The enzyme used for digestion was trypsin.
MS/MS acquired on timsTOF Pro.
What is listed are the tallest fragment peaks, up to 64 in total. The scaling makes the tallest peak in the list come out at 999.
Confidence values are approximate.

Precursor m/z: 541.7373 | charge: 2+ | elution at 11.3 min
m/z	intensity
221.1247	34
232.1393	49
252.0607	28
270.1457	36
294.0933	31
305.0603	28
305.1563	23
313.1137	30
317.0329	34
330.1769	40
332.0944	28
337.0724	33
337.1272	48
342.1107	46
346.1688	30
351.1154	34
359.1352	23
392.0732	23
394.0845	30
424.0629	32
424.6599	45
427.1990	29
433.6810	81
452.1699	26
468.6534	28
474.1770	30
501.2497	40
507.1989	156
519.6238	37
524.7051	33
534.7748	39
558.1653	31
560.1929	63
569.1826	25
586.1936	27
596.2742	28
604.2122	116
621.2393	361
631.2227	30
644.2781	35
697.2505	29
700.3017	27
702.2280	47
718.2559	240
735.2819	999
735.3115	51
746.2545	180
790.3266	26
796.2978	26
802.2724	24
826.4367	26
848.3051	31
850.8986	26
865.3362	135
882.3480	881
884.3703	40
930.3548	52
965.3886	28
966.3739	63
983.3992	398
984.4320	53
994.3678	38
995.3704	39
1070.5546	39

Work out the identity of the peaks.
232.14 y2+ +GR, 507.20 y4+ +C(cam)D, 621.24 y5+ +N, 735.28 y6+ +N, 882.35 y7+ +F, 983.40 y8+ +T, 604.21 y5-NH3+, 718.26 y6-NH3+, 359.14 y6-H2O++, 965.39 y8-H2O+, 966.37 y8-NH3+, 330.18 b3-H2O+

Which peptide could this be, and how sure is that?
VTFNNC(cam)DGR
Match confidence: very strong